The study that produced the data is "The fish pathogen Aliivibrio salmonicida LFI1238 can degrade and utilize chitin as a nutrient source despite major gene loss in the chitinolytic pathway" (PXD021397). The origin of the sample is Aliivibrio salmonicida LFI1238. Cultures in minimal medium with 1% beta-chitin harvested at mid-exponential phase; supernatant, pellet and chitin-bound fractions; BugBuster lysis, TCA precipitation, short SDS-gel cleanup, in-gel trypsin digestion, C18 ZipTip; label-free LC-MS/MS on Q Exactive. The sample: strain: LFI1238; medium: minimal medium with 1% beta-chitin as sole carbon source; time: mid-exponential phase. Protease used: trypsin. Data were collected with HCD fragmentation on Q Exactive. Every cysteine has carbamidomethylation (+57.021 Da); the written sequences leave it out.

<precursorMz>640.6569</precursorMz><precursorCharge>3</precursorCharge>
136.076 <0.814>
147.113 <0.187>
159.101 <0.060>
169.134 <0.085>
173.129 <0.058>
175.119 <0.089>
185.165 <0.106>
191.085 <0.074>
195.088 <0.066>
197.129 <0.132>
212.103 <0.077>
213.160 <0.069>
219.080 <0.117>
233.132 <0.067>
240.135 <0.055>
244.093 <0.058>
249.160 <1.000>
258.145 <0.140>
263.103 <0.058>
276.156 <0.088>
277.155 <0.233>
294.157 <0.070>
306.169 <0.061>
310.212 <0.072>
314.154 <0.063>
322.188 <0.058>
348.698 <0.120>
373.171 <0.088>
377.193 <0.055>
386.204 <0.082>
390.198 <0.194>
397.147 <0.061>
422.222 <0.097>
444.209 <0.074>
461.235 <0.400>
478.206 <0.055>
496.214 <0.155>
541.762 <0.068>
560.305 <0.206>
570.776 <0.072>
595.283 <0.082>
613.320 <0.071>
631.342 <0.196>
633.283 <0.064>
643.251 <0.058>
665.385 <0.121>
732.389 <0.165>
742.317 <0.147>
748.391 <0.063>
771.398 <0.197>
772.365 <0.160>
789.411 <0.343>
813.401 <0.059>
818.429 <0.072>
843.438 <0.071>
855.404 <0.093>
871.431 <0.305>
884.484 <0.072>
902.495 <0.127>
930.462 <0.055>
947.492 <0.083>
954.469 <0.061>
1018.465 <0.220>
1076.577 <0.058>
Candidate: YIVGHSDVM(ox)LGTAVANEK
Reliability: 0.99
PTMs: oxidation on M9; Elemental formula: C83H134N22O28S; Theoretical neutral mass: 1918.9459 Da; Precursor error: +1.6 ppm; Share of listed intensity explained: 69%; Source protein: Cystathionine beta-lyase (metC, B6EKF6); Taxon: Aliivibrio salmonicida; Measured neutral mass: 1918.949 Da; Residues the ladder does not order: Y1-I2, V3-D7
Fragment annotation: {"147.113": "y1", "276.156": "y2", "390.198": "y3", "461.235": "y4", "560.305": "y5", "631.342": "y6", "732.389": "y7", "789.411": "y8", "902.495": "y9", "277.155": "b2", "772.365": "b7", "871.431": "b8", "1018.465": "b9", "258.145": "y2-18", "373.171": "y3-17", "444.209": "y4-17", "771.398": "y8-18", "386.204": "y8-18^2", "884.484": "y9-18", "813.401": "y16-18^2", "954.469": "b9-64", "249.160": "a2", "843.438": "a8", "185.165": "internal IV-28", "195.088": "internal GH", "213.160": "internal IV", "244.093": "internal NE", "294.157": "internal VGH", "397.147": "internal GHSD", "136.076": "immonium Y"}